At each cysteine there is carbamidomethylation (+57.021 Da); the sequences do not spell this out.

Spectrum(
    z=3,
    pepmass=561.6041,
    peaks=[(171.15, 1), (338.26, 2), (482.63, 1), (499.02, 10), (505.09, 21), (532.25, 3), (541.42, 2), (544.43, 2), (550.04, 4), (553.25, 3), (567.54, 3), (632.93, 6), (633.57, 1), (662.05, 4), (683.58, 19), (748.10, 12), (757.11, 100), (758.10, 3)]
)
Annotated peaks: 567.54 is y9++; 632.93 is y10++; 683.58 is y11++; 757.11 is y12++; 171.15 is b2; 550.04 is b5; 748.10 is y12-H2O++; 499.02 is y12-H2O+++; 505.09 is b9++ or y12+++
Shortlist:
1. AVFTMPETMSQERR [probable]
Precursor error: -0.7 ppm
Share of listed intensity explained: 89%
Order not shown by the fragments: A1-V2, P6-R14

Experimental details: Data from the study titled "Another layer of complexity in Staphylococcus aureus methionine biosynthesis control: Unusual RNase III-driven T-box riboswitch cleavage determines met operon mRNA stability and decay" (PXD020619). The sample is from Staphylococcus aureus subsp. aureus str. Newman. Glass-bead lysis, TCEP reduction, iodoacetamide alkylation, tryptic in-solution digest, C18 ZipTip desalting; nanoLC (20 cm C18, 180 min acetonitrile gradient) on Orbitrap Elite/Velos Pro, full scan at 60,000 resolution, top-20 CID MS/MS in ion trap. Recorded for this sample: strain: Newman; material: cells; medium: chemically defined medium without methionine; treatment: methionine addition after methionine deprivation; dose: 10 mM methionine. The protease here was trypsin. Low-resolution MS/MS; allow 0.5 m/z on fragment masses.